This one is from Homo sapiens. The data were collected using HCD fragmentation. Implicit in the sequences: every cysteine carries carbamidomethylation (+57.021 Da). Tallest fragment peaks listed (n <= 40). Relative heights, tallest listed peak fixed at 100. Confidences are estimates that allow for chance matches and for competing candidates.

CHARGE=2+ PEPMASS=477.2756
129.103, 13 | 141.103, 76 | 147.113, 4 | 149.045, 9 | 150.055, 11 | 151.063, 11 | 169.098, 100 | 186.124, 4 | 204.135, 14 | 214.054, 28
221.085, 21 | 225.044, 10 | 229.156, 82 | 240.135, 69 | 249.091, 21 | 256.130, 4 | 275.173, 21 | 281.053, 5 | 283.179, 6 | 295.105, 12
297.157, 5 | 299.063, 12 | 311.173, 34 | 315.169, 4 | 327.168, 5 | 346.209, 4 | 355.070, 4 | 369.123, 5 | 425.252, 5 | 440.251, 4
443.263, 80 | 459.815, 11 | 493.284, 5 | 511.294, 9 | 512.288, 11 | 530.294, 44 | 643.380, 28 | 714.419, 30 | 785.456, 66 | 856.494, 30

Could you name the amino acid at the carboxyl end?
K, lysine.

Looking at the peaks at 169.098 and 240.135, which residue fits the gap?
Measured gap 71.037 versus residue mass 71.037: a match to alanine (A).

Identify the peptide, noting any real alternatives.
PAAALSPAAGK (confidence 99%)

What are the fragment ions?
147.113 y1; 204.135 y2; 275.173 y3; 346.209 y4; 443.263 y5; 530.294 y6; 643.380 y7; 714.419 y8; 785.456 y9; 856.494 y10; 169.098 b2; 240.135 b3; 311.173 b4; 511.294 b6; 129.103 y1-H2O; 186.124 y2-H2O; 512.288 y6-H2O; 493.284 b6-H2O; 141.103 a2; 283.179 a4; 256.130 int SPA; 297.157 int PAAG; 327.168 int SPAA

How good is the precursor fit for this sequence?
Since the calculated m/z is 477.2744, the error works out to +2.6 ppm.

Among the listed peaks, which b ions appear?
b2, b3, b4 and b6.

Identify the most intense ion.
Assignment for m/z 169.098: b2, i.e. the first 2 residues (PA), charge 1+.